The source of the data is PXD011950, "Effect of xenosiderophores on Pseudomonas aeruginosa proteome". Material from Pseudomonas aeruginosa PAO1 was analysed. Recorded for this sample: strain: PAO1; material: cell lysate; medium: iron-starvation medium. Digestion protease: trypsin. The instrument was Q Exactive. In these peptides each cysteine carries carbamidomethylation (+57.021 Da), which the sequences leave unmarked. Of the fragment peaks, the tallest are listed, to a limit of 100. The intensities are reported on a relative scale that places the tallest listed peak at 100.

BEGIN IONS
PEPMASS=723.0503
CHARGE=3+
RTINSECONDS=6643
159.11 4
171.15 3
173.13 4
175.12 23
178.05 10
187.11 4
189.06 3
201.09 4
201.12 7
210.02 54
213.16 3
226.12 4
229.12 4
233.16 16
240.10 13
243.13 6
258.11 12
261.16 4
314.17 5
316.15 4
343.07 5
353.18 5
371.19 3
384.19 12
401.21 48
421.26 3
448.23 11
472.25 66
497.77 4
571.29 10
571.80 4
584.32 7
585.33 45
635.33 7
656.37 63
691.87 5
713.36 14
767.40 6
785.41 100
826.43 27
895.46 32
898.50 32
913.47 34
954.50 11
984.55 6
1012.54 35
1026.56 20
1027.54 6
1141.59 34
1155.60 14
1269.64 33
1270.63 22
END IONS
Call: VVRNDELSVEQIEALAPER [very strong, 99%]
Modifications: none
Calculated mass: 2166.1281 Da
Precursor error: +0.5 ppm
Explained intensity: 84%
Cleavages seen: 13 of 18
Protein: Anthranilate synthase component 2 (trpG, P20576)
Position in protein: 28-46
Annotation:
int(SV-CO) 159.11
a(2) 171.15
int(LS-CO) 173.13
y(1) 175.12
int(SV) 187.11
int(EA) 201.09
int(LS) 201.12
int(VE) 229.12
int(EQ-H2O) 240.10
int(EL) 243.13
int(EQ) 258.11
int(IEA) 314.17
int(SVE) 316.15
int(EQI-H2O) 353.18
int(EQI) 371.19
y(3)-NH3 384.19
y(3) 401.21
b(8)-H2O++ 448.23
y(4) 472.25
b(9)-H2O++ 497.77
b(10)++ 571.29
b(5) 584.32
y(5) 585.33
b(11)++ 635.33
y(6) 656.37
b(12)++ 691.87
b(6) 713.36
y(7)-H2O 767.40
y(7) 785.41
b(7) 826.43
b(8)-H2O 895.46
y(8) 898.50
b(8) 913.47
a(9) 984.55
b(9) 1012.54
y(9) 1026.56
b(10) 1141.59
y(10) 1155.60
b(11) 1269.64